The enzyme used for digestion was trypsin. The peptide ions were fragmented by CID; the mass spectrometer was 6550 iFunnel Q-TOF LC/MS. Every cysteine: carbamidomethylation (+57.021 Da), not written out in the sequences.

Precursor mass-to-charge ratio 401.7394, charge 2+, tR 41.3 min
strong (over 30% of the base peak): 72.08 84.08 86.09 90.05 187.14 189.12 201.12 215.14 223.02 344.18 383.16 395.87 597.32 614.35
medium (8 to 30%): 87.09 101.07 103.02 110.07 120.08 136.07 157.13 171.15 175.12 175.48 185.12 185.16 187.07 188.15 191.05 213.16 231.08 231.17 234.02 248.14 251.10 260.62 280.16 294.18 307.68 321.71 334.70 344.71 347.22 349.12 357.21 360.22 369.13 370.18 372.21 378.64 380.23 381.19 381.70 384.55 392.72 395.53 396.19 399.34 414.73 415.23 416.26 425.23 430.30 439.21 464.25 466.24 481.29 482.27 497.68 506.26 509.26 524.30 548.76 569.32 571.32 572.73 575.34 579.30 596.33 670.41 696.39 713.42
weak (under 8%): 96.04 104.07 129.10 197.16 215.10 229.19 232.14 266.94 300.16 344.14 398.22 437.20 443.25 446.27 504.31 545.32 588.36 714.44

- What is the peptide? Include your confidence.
  TIEVK[+43.0058]VA
Reliability: 90%
Competing matches: none

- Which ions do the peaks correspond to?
  y1 at 90.05, y2 at 189.12, y3 at 360.22, b2 at 215.14, b3 at 344.18, b4 at 443.25, b5 at 614.35, b5++ at 307.68, b6 at 713.42, b6++ at 357.21, y5-NH3 at 571.32, b4-H2O at 425.23, b5-H2O at 596.33, b5-NH3 at 597.32, b6-NH3 at 696.39, a2 at 187.14, immonium V at 72.08, immonium L/I at 86.09

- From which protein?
  SHSP domain-containing protein (L484_003775, W9RBL0, Morus notabilis), residues 155 to 161 (not unique: other genes encoding it, 1).

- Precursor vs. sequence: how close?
  Calculation gives m/z 401.7371, hence an error of +5.8 ppm.

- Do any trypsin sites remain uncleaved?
  No site was missed.